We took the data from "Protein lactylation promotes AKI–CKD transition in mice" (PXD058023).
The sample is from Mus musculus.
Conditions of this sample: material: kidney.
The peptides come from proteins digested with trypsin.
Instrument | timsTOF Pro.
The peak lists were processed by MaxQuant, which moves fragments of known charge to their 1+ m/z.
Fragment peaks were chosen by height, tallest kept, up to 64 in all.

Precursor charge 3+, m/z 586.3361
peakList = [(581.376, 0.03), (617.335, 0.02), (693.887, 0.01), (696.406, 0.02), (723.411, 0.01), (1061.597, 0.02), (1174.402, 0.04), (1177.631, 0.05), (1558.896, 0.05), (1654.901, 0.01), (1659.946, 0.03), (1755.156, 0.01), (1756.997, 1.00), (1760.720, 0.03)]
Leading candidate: PTLIVHGEK(+86.04)DPLVPR - 40% / something unlisted - 60%
Ion assignments:
581.376,y5
617.335,y10^2
693.887,b12^2
696.406,y6
723.411,y12^2
1061.597,b9
1558.896,y13
1659.946,y14
1756.997,precursor